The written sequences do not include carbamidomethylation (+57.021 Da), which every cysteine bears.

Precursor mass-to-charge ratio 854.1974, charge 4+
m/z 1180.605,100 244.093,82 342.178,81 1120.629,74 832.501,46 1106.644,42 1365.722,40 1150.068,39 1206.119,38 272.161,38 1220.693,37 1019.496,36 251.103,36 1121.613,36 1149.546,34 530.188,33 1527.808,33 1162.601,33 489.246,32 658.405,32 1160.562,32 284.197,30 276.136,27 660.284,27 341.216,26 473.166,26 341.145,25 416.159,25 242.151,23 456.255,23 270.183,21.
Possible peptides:
* VLQDYTGLILFLEEDHYLAPDFYHVFKK: strong
Molecular formula: C165H237N35O44; Calculated mass: 3412.7384 Da; Precursor mass error: +6.5 ppm; Backbone bonds with an ion: 7 of 27; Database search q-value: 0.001; Source protein: Alpha-1,6-mannosyl-glycoprotein 2-beta-N-acetylglucosaminyltransferase (Mgat2, Q921V5); Protein's organism: Mus musculus; Precursor neutral mass: 3412.760 Da
Identified fragments:
m/z 1180.605,100(y9) 244.093,82(n/a) 342.178,81(n/a) 1120.629,74(n/a) 832.501,46(n/a) 1106.644,42(n/a) 1365.722,40(n/a) 1150.068,39(n/a) 1206.119,38(y19 2+) 272.161,38(int TGL) 1220.693,37(n/a) 1019.496,36(y16 2+) 251.103,36(n/a) 1121.613,36(n/a) 1149.546,34(y18 2+) 530.188,33(n/a) 1527.808,33(y12) 1162.601,33(y9-H2O) 489.246,32(n/a) 658.405,32(y5) 1160.562,32(n/a) 284.197,30(int GLI) 276.136,27(n/a) 660.284,27(int PDFYH) 341.216,26(b3) 473.166,26(n/a) 341.145,25(n/a) 416.159,25(int DHY) 242.151,23(n/a) 456.255,23(n/a) 270.183,21(n/a).

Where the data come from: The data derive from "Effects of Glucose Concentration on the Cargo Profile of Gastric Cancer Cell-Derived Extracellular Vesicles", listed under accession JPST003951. The sample under study is from Mus musculus. Recorded for this sample: strain: GAN-KP gastric cancer cells; material: extracellular vesicles from conditioned medium. Protease: trypsin. The measurements were made on Q Exactive.